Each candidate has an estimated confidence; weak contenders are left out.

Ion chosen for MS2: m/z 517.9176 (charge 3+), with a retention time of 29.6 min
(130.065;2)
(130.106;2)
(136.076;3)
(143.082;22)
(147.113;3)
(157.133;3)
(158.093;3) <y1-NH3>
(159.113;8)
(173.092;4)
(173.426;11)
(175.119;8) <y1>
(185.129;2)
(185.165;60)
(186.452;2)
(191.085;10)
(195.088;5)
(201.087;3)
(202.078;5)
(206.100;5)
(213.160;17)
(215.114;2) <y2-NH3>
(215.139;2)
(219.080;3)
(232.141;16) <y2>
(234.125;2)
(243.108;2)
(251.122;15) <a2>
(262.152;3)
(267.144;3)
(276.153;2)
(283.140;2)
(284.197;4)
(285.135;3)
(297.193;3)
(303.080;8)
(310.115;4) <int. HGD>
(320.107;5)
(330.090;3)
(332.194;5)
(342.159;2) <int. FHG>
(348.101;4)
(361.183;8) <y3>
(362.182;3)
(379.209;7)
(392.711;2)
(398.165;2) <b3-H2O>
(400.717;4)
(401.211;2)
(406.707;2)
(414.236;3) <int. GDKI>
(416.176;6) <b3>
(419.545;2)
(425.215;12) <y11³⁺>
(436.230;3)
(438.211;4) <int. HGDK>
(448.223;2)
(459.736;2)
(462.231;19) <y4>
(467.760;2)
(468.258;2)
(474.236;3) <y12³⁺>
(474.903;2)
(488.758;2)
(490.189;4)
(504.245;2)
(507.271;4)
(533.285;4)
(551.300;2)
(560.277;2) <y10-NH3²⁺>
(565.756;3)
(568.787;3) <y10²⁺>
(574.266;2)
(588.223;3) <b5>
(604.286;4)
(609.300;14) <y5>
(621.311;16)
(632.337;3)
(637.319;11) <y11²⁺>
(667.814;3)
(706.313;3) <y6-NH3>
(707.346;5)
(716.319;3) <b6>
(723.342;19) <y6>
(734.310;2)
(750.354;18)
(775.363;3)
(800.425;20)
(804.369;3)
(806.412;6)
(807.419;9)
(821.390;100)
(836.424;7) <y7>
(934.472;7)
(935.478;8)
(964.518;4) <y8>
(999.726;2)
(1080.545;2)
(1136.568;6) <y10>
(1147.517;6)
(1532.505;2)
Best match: MFHGDKINFTEGR - firm
Molecular formula: C68H102N20O20S
Monoisotopic mass: 1550.7300 Da
Precursor mass error: +0.6 ppm
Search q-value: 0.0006
Observed mass: 1550.731 Da

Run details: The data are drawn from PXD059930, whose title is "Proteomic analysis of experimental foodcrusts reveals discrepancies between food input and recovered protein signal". Protease used: trypsin. Acquired on Orbitrap Fusion with HCD.